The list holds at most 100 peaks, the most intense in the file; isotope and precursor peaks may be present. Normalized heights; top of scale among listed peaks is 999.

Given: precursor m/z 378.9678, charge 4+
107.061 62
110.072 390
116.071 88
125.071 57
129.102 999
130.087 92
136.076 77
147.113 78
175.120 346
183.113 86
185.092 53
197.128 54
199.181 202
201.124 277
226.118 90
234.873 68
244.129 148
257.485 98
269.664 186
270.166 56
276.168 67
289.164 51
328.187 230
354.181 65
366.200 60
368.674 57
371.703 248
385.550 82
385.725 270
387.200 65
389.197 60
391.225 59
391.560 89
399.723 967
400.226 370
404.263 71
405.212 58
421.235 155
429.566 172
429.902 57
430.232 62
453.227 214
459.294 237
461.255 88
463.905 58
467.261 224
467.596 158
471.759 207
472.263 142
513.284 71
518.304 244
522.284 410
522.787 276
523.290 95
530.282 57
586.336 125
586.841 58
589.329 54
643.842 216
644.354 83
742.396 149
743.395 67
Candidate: LLDKTTVSHNTKR
Confidence: 99%
Molecular formula: C64H113N21O21
Precursor error: +0.1 ppm
Bond coverage: 11 of 12
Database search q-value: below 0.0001
Organism: Homo sapiens
Measured neutral mass: 1511.842 Da
Order not shown by the fragments: T11-K12
Labelled peaks: 522.284 y9++ | 110.072 imm(H) | 175.120 y1 | 201.124 internal TV | 522.787 y9++ M+1 | 371.703 y6++ | 518.304 y4 | 328.187 y5++ | 467.261 y12+++ | 643.842 y11++ | 471.759 y8++ | 199.181 a2 | 429.566 y11+++ | 467.596 y12+++ M+1 | 421.235 y7++ | 742.396 y6 | 244.129 internal DK | 472.263 y8++ M+1 | 586.336 y10++ | 523.290 y9++ M+2 | 183.113 internal TV-H2O | 404.263 y3 | 513.284 y9-H2O++ | 743.395 y6 M+1 | 430.232 y11+++ M+2 | 391.225 y10+++ | 586.841 y10++ M+1 | 429.902 y11+++ M+1

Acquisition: Species in the dataset: Homo sapiens and Mus musculus. Sample conditions: strain: hiPSC-derived induced neurons; material: induced neurons; time: 3 weeks; extract: postsynaptic density fraction. Protease for the digest: trypsin. The mass spectrometer used was Q Exactive, with HCD as the fragmentation method.